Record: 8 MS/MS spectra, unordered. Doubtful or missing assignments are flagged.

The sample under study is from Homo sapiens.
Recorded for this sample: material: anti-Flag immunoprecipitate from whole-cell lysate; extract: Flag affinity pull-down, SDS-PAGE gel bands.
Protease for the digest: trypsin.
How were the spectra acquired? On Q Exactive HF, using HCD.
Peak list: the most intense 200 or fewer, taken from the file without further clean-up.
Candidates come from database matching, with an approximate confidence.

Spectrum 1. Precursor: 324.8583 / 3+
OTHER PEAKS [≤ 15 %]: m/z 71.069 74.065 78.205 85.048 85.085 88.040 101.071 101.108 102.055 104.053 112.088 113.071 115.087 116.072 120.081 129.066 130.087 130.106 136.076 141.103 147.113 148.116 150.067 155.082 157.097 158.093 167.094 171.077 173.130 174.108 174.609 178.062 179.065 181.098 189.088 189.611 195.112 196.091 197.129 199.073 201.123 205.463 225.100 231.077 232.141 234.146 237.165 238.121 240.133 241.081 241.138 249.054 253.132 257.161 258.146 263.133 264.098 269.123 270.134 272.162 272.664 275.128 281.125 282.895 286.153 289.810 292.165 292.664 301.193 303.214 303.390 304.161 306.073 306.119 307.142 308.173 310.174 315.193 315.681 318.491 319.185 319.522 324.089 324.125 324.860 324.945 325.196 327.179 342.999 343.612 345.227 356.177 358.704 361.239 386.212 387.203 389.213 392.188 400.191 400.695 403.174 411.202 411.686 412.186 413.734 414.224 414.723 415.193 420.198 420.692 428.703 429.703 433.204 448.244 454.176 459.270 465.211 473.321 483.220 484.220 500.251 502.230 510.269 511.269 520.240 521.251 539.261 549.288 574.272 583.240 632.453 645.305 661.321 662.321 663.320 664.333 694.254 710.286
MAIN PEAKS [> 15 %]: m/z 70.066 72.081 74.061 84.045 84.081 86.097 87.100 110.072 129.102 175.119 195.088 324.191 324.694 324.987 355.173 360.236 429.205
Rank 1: KQN[Deamidated]GAIGRK
How sure: 90%
Could also be: none found
Elemental formula: C40H73N15O13
From protein: ATP-dependent RNA helicase DHX15 (DHX15, O43143)
Identified fragments: 74.06 y1^2; 84.05 imm(Q-NH3); 84.08 imm(K-NH3); 85.05 imm(Q-NH3) 13C; 85.09 imm(K-NH3) 13C; 86.10 imm(L/I); 87.10 imm(L/I) 13C; 101.07 imm(Q); 101.11 a1; 112.09 imm(R-NH3); 120.08 b2-H2O^2; 129.10 y1-H2O; 130.09 y1-NH3; 130.11 y1-H2O 13C; 147.11 y1; 148.12 y1 13C; 237.17 y4^2; 240.13 b2-NH3; 257.16 b2; 301.19 y6^2; 303.21 y2; 319.19 precursor-NH3^3; 319.52 precursor-NH3^3 13C; 324.86 precursor^3; 358.70 y7^2; 360.24 y3; 361.24 y3 13C; 411.20 b4-H2O; 413.73 b8^2; 414.22 y8-NH3^2; 414.72 y8-NH3^2 13C; 429.21 b4; 473.32 y4; 483.22 b5-NH3; 500.25 b5

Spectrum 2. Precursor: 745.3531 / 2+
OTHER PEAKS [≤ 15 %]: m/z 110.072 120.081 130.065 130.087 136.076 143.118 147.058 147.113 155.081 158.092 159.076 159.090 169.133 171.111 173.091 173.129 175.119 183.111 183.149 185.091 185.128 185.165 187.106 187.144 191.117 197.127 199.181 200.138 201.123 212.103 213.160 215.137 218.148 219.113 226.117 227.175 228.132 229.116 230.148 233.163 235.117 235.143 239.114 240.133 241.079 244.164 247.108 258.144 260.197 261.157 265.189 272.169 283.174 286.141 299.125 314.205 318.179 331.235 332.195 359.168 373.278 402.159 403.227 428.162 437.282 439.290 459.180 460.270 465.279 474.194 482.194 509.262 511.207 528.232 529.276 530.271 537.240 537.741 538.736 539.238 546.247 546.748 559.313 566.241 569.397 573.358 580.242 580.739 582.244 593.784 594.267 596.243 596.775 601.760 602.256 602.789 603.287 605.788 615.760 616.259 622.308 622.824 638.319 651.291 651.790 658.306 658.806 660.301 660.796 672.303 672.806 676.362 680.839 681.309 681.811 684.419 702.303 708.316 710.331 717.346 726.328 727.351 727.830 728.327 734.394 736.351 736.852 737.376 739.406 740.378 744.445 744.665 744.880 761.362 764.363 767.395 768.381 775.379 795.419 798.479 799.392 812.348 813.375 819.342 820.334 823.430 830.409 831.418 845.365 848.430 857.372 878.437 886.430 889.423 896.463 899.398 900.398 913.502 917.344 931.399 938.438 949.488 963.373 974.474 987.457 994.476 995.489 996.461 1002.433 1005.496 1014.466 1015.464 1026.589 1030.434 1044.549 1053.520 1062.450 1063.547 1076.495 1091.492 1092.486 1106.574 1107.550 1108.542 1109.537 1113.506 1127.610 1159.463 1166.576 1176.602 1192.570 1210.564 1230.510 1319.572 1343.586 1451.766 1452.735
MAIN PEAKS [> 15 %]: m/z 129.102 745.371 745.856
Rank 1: AVDIPHMDIEALK, carrying a calcium ion in place of two protons (+37.947 Da) at an undetermined site
How sure: 90%
Could also be: none found
From protein: Large ribosomal subunit protein uL1 (RPL10A, P62906)
Identified fragments: 110.07 imm(H); 129.10 y1-H2O; 130.09 y1-NH3; 143.12 a2; 147.11 y1; 171.11 b2; 258.14 a3; 260.20 y2; 286.14 b3; 314.21 y3-NH3; 331.24 y3; 459.18 b8^2; 460.27 y4; 537.24 y9-H2O^2; 537.74 y9-H2O^2 13C; 546.25 y9^2; 546.75 y9^2 13C; 573.36 y5; 580.24 b10^2; 580.74 b10^2 13C; 593.78 y10-H2O^2; 594.27 y10-NH3^2; 602.79 y10^2; 603.29 y10^2 13C; 615.76 b11^2; 616.26 b11^2 13C; 651.29 y11-H2O^2; 651.79 y11-H2O^2 13C; 660.30 y11^2; 660.80 y11^2 13C; 672.30 b12^2; 672.81 b12^2 13C; 708.32 y6-H2O; 726.33 y6; 736.35 precursor-H2O^2; 736.85 precursor-H2O^2 13C; 764.36 b7; 857.37 y7; 917.34 b8; 1002.43 a9; 1030.43 b9; 1091.49 y9; 1159.46 b10; 1230.51 b11; 1343.59 b12

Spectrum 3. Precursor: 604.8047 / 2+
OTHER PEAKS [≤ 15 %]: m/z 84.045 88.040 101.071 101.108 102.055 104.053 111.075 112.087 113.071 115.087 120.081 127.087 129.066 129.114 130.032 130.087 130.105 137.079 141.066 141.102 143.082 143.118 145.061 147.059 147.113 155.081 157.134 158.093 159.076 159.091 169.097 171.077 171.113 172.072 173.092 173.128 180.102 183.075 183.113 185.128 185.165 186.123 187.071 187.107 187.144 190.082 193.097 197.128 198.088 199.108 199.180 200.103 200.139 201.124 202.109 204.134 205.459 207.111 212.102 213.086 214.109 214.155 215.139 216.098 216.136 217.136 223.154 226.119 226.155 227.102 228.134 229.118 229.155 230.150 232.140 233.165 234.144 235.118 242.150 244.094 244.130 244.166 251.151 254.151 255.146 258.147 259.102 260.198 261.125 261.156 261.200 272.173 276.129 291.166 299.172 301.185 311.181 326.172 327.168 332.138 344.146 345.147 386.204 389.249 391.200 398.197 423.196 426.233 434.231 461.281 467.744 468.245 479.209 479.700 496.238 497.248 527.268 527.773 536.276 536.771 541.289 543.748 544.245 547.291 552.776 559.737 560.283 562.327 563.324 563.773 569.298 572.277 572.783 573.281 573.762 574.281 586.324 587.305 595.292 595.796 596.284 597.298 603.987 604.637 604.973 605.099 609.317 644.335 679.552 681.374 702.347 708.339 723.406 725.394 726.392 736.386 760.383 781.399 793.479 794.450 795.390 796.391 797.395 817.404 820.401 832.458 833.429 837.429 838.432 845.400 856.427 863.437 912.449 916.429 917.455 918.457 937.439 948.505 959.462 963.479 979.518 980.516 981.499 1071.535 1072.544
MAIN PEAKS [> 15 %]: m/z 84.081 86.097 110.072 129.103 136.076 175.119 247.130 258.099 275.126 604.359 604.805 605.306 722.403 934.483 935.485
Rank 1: HHPDLIFC[Propionamide]R
How sure: 75%
Could also be: none found
Identified fragments: 86.10 imm(L/I); 88.04 imm(D); 110.07 imm(H); 111.08 imm(H) 13C; 112.09 imm(R-NH3); 120.08 imm(F); 129.11 imm(R); 158.09 y1-NH3; 175.12 y1; 201.12 int DL-CO; 213.09 int PD; 229.12 int DL; 235.12 int HP; 247.13 a2; 275.13 b2; 276.13 b2 13C; 326.17 int PDL; 332.14 y2-NH3; 467.74 y7^2; 468.25 y7^2 13C; 479.21 y3-NH3; 496.24 y3; 527.27 y8-H2O^2; 527.77 y8-H2O^2 13C; 536.28 y8^2; 586.32 int PDLIF; 595.80 precursor-H2O^2; 604.81 precursor^2; 609.32 y4; 722.40 y5; 723.41 y5 13C; 820.40 y6-NH3; 837.43 y6; 838.43 y6 13C; 917.46 y7-NH3; 918.46 y7-NH3 13C; 934.48 y7; 935.49 y7 13C; 1071.54 y8; 1072.54 y8 13C

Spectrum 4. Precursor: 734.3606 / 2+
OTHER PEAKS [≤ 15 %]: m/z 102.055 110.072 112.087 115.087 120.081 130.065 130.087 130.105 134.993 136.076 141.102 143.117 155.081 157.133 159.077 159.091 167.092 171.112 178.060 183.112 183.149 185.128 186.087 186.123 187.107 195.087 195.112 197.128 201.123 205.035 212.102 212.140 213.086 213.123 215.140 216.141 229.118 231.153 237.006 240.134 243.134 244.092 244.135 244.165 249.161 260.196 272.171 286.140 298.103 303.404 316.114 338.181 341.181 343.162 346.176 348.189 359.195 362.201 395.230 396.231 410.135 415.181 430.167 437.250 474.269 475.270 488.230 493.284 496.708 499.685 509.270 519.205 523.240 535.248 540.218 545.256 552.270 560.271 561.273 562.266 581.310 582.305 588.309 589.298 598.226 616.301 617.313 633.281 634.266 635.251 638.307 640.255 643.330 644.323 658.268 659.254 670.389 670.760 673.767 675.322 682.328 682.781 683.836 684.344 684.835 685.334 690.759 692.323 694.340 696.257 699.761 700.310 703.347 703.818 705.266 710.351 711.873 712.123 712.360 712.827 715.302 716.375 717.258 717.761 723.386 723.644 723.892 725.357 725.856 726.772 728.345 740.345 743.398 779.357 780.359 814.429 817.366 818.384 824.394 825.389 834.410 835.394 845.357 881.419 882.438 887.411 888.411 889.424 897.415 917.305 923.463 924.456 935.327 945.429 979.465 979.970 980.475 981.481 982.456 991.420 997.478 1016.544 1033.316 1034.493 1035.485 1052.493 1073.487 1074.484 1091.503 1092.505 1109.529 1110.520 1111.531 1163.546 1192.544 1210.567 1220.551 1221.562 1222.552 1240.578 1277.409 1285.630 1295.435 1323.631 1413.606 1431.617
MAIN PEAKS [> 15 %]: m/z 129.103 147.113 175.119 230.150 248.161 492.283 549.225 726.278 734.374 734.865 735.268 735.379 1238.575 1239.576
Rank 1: TKEE[Carbamidomethyl]VNEWFTK
How sure: 75%
Could also be: none found
Identified fragments: 102.06 imm(E); 120.08 imm(F); 129.10 y1-H2O; 130.09 y1-NH3; 130.11 y1-H2O 13C; 147.11 y1; 159.09 imm(W); 212.14 b2-H2O; 213.12 b2-NH3; 230.15 b2; 231.15 b2 13C; 248.16 y2; 341.18 b3-H2O; 343.16 int VNE; 359.20 b3; 395.23 y3; 396.23 y3 13C; 415.18 int EE[Carbamidomethyl]V; 545.26 b4; 581.31 y4; 644.32 b5; 675.32 y10-NH3^2; 683.84 y10^2; 710.35 y5; 725.36 precursor-H2O^2; 725.86 precursor-NH3^2; 824.39 y6; 887.41 b7; 888.41 b7 13C; 923.46 y7; 1073.49 b8; 1074.48 b8 13C; 1092.51 y8-NH3; 1109.53 y8; 1220.55 b9; 1221.56 b9 13C; 1238.58 y9; 1239.58 y9 13C; 1240.58 y9 13C2

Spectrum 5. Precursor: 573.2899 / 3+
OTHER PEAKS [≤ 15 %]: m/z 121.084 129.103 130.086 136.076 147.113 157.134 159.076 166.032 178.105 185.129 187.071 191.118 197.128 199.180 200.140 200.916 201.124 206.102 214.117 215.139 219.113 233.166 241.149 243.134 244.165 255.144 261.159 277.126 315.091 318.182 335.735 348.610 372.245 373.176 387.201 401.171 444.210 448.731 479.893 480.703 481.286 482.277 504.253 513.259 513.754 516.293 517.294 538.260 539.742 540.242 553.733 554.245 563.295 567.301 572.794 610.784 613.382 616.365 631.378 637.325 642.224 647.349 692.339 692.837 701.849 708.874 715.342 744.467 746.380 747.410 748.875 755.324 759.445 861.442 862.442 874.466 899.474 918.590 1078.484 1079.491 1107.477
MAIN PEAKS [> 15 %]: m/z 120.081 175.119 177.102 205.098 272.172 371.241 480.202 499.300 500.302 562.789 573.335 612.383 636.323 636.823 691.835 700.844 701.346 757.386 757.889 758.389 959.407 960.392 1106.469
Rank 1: GFLEFVEDFIQVPR with a sodium ion in place of a proton (+21.982 Da); the site is not settled
How sure: 90%
Could also be: none found
From protein: RNA-binding protein FXR1 (FXR1, P51114)
Identified fragments: 120.08 imm(F); 121.08 imm(F) 13C; 175.12 y1; 177.10 a2; 178.11 a2 13C; 197.13 int VP; 205.10 b2; 206.10 b2 13C; 215.14 int LE-CO; 233.17 int FL-CO; 243.13 int LE; 255.14 y2-NH3; 261.16 int FL; 272.17 y2; 318.18 b3; 371.24 y3; 372.25 y3 13C; 481.29 y4-H2O; 482.28 y4-NH3; 499.30 y4; 500.30 y4 13C; 504.25 y8-H2O^2; 513.26 y8^2; 562.79 y9^2; 563.30 y9^2 13C; 612.38 y5; 613.38 y5 13C; 636.32 y10^2; 636.82 y10^2 13C; 637.33 y10^2 13C2; 691.84 y11-H2O^2; 692.34 y11-H2O^2 13C; 692.84 y11-H2O^2 13C2; 700.84 y11^2; 701.35 y11^2 13C; 701.85 y11^2 13C2; 748.88 y12-NH3^2; 757.39 y12^2; 757.89 y12^2 13C; 758.39 y12^2 13C2; 759.45 y6; 959.41 b8; 1078.48 a9; 1079.49 a9 13C; 1106.47 b9; 1107.48 b9 13C

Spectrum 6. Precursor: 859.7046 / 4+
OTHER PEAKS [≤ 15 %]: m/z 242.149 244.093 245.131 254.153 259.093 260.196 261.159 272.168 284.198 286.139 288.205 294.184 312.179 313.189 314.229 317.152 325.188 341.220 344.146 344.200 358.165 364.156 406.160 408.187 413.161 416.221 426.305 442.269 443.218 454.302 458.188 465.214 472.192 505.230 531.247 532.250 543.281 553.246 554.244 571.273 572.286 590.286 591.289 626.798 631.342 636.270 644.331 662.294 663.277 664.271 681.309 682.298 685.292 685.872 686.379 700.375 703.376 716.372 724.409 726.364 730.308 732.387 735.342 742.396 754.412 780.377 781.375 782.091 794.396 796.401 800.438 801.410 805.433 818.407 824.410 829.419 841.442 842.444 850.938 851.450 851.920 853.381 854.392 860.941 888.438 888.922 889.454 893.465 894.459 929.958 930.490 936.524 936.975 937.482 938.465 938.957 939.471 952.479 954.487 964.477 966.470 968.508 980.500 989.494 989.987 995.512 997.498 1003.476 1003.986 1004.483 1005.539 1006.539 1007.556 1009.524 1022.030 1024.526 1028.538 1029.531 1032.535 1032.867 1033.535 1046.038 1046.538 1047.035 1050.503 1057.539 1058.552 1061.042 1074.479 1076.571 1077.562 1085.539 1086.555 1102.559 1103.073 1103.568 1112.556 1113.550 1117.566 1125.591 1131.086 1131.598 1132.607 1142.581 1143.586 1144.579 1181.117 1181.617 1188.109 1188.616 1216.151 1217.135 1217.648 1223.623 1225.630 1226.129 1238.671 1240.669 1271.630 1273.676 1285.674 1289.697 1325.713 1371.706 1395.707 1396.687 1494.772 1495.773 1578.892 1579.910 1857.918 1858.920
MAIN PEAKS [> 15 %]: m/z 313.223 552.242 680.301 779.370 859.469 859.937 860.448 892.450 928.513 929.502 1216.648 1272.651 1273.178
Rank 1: GLGILTTMTVLLHEVPHEVGDFAILVQSGC[Propionamide]SK
How sure: 40%
Could also be: none found
Identified fragments: 284.20 int LGI; 286.14 int EVG; 313.22 a4; 314.23 a4 13C; 341.22 b4; 408.19 y3; 426.31 a5; 454.30 b5; 465.21 y4; 552.24 y5; 553.25 y5 13C; 662.29 y6-H2O; 663.28 y6-NH3; 680.30 y6; 681.31 y6 13C; 779.37 y7; 780.38 y7 13C; 781.38 y7 13C2; 892.45 y8; 1005.54 y9; 1006.54 y9 13C; 1032.54 y28^3; 1032.87 y28^3 13C; 1058.55 y10-H2O; 1076.57 y10; 1216.15 b23^2; 1216.65 b23^2 13C; 1223.62 y11; 1395.71 y13; 1494.77 y14; 1495.77 y14 13C; 1578.89 b15; 1857.92 y17; 1858.92 y17 13C

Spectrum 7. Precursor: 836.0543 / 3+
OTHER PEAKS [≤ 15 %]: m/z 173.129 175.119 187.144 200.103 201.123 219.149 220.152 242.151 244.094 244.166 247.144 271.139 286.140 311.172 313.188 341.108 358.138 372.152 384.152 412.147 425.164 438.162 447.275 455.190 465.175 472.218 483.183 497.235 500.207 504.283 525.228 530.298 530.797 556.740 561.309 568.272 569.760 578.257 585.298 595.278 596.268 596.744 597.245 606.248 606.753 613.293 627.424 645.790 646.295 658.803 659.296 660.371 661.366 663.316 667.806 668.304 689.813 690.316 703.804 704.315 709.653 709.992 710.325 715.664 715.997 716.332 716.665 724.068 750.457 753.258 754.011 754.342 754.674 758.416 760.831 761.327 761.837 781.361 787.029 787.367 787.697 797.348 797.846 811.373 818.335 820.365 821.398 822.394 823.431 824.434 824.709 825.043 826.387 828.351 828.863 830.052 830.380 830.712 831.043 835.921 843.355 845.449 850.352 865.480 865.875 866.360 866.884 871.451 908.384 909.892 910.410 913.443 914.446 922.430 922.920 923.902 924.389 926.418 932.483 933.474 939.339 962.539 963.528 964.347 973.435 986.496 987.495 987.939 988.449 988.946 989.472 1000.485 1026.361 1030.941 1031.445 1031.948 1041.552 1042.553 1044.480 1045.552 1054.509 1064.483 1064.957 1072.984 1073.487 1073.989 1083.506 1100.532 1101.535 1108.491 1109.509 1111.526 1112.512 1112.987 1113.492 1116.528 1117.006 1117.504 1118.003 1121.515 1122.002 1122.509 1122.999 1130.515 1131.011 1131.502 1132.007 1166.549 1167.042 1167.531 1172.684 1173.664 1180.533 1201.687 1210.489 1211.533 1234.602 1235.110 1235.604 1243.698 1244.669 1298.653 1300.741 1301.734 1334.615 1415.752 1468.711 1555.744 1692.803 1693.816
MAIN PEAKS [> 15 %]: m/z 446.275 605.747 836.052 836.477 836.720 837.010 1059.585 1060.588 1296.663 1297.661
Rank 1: FVDGLMIHSGDPVNYYVDTAVR and a potassium ion in place of a proton (+37.956 Da), position not fixed by the fragments
How sure: 90%
Could also be: none found
From protein: Small ribosomal subunit protein uS3 (RPS3, P23396)
Identified fragments: 175.12 y1; 219.15 a2; 220.15 a2 13C; 247.14 b2; 286.14 int DGL; 311.17 int PVN; 446.28 y4; 447.28 y4 13C; 561.31 y5; 596.74 b11-H2O^2; 597.25 b11-H2O^2 13C; 605.75 b11^2; 606.25 b11^2 13C; 606.75 b11^2 13C2; 660.37 y6; 663.32 b6; 703.80 b13^2; 715.66 y19^3; 716.00 y19^3 13C; 716.33 y19^3 13C2; 716.67 y19^3 13C3; 754.01 y20^3; 754.34 y20^3 13C; 754.67 y20^3 13C2; 760.83 b14^2; 761.33 b14^2 13C; 787.03 y21^3; 787.37 y21^3 13C; 787.70 y21^3 13C2; 797.35 y14^2; 797.85 y14^2 13C; 823.43 y7; 824.43 y7 13C; 830.05 precursor-H2O^3; 830.38 precursor-NH3^3; 830.71 precursor-NH3^3 13C; 831.04 precursor-NH3^3 13C2; 836.05 precursor^3; 865.88 y15^2; 913.44 b8; 914.45 b8 13C; 922.43 y16^2; 923.90 b16^2; 973.44 b17^2; 986.50 y8; 987.50 y8 13C; 987.94 y17^2; 988.45 y17^2 13C; 988.95 y17^2 13C2; 1000.49 b9; 1030.94 b18^2; 1031.45 b18^2 13C; 1031.95 b18^2 13C2; 1044.48 y18^2; 1064.48 y19-NH3^2; 1072.98 y19^2; 1073.49 y19^2 13C; 1073.99 y19^2 13C2; 1083.51 y9-NH3; 1100.53 y9; 1101.54 y9 13C; 1108.49 b20-NH3^2; 1117.01 b20^2; 1117.50 b20^2 13C; 1118.00 b20^2 13C2; 1121.52 y20-H2O^2; 1122.00 y20-NH3^2; 1122.51 y20-NH3^2 13C; 1130.52 y20^2; 1131.01 y20^2 13C; 1210.49 b11; 1296.66 y11; 1297.66 y11 13C

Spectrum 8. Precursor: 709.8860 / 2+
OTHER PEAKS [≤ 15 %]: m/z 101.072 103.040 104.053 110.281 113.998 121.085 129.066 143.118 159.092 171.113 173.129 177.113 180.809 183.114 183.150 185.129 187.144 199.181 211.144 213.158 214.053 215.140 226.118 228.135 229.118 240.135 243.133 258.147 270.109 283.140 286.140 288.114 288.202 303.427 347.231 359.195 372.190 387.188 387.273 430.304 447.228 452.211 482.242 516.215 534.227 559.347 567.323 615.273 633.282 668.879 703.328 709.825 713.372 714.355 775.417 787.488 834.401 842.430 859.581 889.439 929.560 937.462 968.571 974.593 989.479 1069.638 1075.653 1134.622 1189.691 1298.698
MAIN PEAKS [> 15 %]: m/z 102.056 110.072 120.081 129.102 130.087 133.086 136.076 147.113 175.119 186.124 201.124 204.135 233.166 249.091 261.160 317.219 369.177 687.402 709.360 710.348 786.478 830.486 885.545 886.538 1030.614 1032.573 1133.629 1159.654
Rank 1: N[Deamidated]GLTM[Oxidation]VVQELLGK
How sure: 98%
Could also be: none found
Elemental formula: C61H107N15O21S
From protein: Serine/threonine-protein phosphatase 6 regulatory ankyrin repeat subunit A (ANKRD28, O15084)
Identified fragments: 101.07 imm(Q); 102.06 imm(E); 104.05 imm(M); 129.10 y1-H2O; 130.09 y1-NH3; 147.11 y1; 186.12 y2-H2O; 204.14 y2; 258.15 a3; 286.14 b3; 317.22 y3; 359.20 a4; 369.18 b4-H2O; 387.19 b4; 430.30 y4; 447.23 int TM[Oxidation]VV; 516.22 b5-H2O; 534.23 b5; 559.35 y5; 567.32 y10^2; 615.27 b6-H2O; 687.40 y6; 714.36 b7-H2O; 786.48 y7; 787.49 y7 13C; 885.55 y8; 989.48 b9; 1032.57 y9; 1133.63 y10